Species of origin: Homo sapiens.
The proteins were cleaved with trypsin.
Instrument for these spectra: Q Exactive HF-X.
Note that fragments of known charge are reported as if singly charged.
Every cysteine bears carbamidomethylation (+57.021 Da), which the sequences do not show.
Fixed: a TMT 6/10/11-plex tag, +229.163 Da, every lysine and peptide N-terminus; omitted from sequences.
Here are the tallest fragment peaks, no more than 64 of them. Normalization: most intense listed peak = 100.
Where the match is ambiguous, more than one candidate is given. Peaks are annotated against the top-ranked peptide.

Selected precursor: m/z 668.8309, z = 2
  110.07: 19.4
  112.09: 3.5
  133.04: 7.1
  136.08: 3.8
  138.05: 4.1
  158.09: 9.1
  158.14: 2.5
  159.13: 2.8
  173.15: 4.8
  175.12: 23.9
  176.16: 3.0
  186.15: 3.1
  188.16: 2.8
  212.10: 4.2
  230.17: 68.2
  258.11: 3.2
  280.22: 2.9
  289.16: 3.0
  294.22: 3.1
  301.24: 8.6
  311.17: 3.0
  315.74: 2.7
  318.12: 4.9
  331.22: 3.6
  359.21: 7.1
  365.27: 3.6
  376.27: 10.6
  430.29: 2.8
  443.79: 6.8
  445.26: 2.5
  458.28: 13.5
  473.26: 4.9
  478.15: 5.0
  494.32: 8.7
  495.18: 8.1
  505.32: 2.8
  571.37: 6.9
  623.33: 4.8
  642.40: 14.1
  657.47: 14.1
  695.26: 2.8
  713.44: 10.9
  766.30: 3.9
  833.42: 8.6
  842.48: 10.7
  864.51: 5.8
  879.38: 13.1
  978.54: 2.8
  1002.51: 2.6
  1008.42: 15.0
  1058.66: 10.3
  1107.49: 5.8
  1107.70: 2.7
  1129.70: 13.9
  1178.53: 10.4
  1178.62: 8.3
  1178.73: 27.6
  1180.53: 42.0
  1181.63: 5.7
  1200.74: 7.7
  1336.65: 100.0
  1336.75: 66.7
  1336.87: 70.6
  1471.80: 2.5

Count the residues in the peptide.
A total of 9 residues.

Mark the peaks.
112.09: imm. R-NH3 | 133.04: imm. C(cam) | 158.09: y1-NH3 | 175.12: y1 | 230.17: intact tag | 301.24: a1 | 318.12: y2-NH3 | 430.29: a2 | 458.28: b2 | 478.15: y3-NH3 | 495.18: y3 | 571.37: b3 | 642.40: b4 | 695.26: y5 | 713.44: b5 | 766.30: y6 | 842.48: b6 | 879.38: y7 | 1002.51: b7 | 1008.42: y8 | 1336.65: prec

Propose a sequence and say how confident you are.
VELAAECCR, probability 0.99

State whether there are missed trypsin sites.
No site was missed.

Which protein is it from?
Rho guanine nucleotide exchange factor 1 (ARHGEF1, Q92888), residues 588 to 596.

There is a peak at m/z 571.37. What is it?
m/z 571.37 is b3: the first 3 residues (VEL), charge 1+.

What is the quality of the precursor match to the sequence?
Theory gives m/z 668.8312; the error is then -0.4 ppm.